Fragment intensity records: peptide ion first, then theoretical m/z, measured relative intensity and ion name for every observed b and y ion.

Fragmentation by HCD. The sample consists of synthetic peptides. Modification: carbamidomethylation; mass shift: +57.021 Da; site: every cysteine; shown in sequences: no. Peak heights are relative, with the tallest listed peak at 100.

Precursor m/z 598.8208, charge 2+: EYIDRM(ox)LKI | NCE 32
132.10 26 y1
260.20 82 y2
293.11 100 b2
373.28 11 y3
452.77 20 y7++
533.27 54 b8++
534.30 36 y8++
676.42 25 y5
677.33 17 b5
791.44 65 y6
824.36 32 b6
904.53 86 y7
937.44 100 b7
1065.54 19 b8

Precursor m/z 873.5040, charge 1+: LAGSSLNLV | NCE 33
118.09 1 y1
185.13 60 b2
231.17 24 y2
242.15 48 b3
329.18 43 b4
345.21 10 y3
416.21 75 b5
529.30 29 b6
643.34 100 b7
756.43 44 b8

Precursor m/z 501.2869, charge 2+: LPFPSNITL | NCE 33
132.10 72 y1
233.15 57 y2
656.34 100 b6
769.42 37 b7

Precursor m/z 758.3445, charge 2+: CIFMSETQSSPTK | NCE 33
147.11 7 y1
248.16 5 y2
274.12 100 b2
345.21 41 y3
421.19 48 b3
432.25 22 y4
519.28 19 y5
552.23 3 b4
639.26 1 b5
647.34 8 y6
748.38 23 y7
768.31 1 b6
877.43 16 y8
964.46 60 y9
1095.50 46 y10
1242.57 86 y11
1355.65 2 y12

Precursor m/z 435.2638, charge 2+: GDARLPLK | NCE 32
147.11 93 y1
173.06 6 b2
200.60 2 b4++
244.09 1 b3
257.14 10 b5++
260.20 10 y2
305.67 70 b6++
349.24 100 y6++
357.25 16 y3
362.21 1 b7++
400.19 40 b4
406.75 5 y7++
470.33 6 y4
513.28 100 b5
610.33 11 b6
626.43 5 y5
697.47 14 y6
723.41 81 b7
812.50 1 y7

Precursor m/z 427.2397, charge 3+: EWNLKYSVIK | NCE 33
147.11 97 y1
260.20 75 y2
305.18 5 y5++
316.13 3 b2
359.27 20 y3
369.23 24 y6++
425.77 17 y7++
430.17 3 b3
446.30 61 y4
482.79 34 y8++
510.76 4 b8++
575.83 8 y9++
609.36 100 y5
737.46 37 y6
850.54 6 y7

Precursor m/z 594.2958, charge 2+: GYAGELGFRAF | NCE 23
166.09 13 y1
221.09 76 b2
237.12 18 y2
292.13 47 b3
299.16 1 y5++
349.15 13 b4
355.70 2 y6++
393.22 19 y3
420.22 2 y7++
448.73 3 y8++
476.24 10 b9++
478.19 26 b5
484.25 36 y9++
511.76 11 b10++
540.29 19 y4
565.79 4 y10++
591.28 27 b6
597.31 100 y5
648.30 4 b7
710.40 50 y6
795.37 3 b8
839.44 11 y7
896.46 43 y8
951.47 7 b9
967.50 33 y9
1022.51 4 b10

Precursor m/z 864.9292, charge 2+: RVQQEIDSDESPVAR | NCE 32
175.12 41 y1
246.16 3 y2
384.24 4 b3
442.28 13 y4
512.29 9 b4
529.31 48 y5
641.34 17 b5
644.29 4 b11++
658.35 89 y6
754.42 14 b6
773.38 4 y7
860.41 100 y8
869.45 100 b7
956.48 4 b8
975.44 10 y9
1071.51 83 b9
1088.52 15 y10
1200.55 39 b10
1217.56 6 y11
1287.58 25 b11
1345.62 4 y12
1483.70 8 b13
1554.74 14 b14
1572.75 13 y14

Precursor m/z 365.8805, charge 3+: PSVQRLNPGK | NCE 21
147.11 6 y1
151.10 1 y3++
185.09 5 b2
204.13 1 y2
284.16 1 b3
284.66 1 b5++
301.19 8 y3
341.21 1 b6++
342.71 1 y6++
398.23 11 b7++
406.74 7 y7++
412.22 1 b4
415.23 1 y4
446.75 1 b8++
456.27 26 y8++
475.26 10 b9++
499.79 100 y9++
528.31 1 y5
795.45 4 b7
812.47 1 y7

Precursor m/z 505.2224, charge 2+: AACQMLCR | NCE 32
143.08 24 b2
175.12 20 y1
290.14 1 y4++
303.11 20 b3
335.15 36 y2
354.17 1 y5++
431.17 3 b4
434.19 39 y6++
448.23 56 y3
469.70 3 y7++
579.27 100 y4
675.30 1 b6
707.33 95 y5
867.36 71 y6
938.40 7 y7

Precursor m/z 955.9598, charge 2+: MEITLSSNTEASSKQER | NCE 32
175.12 10 y1
261.09 75 b2
374.17 22 b3
432.22 6 y3
475.22 28 b4
560.32 7 y4
647.35 12 y5
662.31 12 y12++
718.85 7 y13++
734.38 10 y6
769.38 9 y14++
805.42 21 y7
825.92 22 y15++
934.46 10 y8
1035.51 10 y9
1149.55 27 y10
1236.58 48 y11
1323.61 100 y12
1436.70 39 y13
1537.75 11 y14

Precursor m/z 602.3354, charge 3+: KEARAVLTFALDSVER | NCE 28
175.12 10 y1
243.15 1 b4++
258.14 1 b2
278.66 1 b5++
303.15 1 y5++
304.16 5 y2
328.20 6 b6++
359.69 9 y6++
384.74 18 b7++
395.21 4 y7++
403.23 8 y3
435.26 34 b8++
468.74 9 y8++
485.28 1 b4
490.26 41 y4
508.80 46 b9++
519.27 3 y9++
544.32 76 b10++
556.32 2 b5
575.81 1 y10++
600.86 27 b11++
605.29 100 y5
655.39 7 b6
658.37 15 b12++
701.89 2 b13++
718.37 71 y6
768.47 15 b7
774.43 7 y14++
789.41 55 y7
815.94 1 b15++
838.95 18 y15++
869.52 13 b8
936.48 20 y8
1016.59 8 b9
1037.53 8 y9
1087.63 10 b10
1150.61 1 y10

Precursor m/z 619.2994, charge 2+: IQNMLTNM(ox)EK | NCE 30
147.11 14 y1
242.15 60 b2
276.16 3 y2
356.19 28 b3
376.19 1 y6++
423.19 10 y3
487.23 6 b4
537.23 17 y4
562.76 7 y9++
638.28 48 y5
751.37 40 y6
882.41 24 y7
962.44 3 b8
996.45 100 y8
1124.51 6 y9

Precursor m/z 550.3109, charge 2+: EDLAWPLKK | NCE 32
147.11 12 y1
243.18 1 y4++
245.08 41 b2
275.21 22 y2
336.22 4 y5++
358.16 20 b3
371.73 3 y6++
388.29 6 y3
428.28 11 y7++
429.20 9 b4
485.34 100 y4
485.79 5 y8++
615.28 3 b5
671.42 47 y5
712.33 1 b6
742.46 32 y6
825.41 1 b7
855.55 12 y7
970.57 4 y8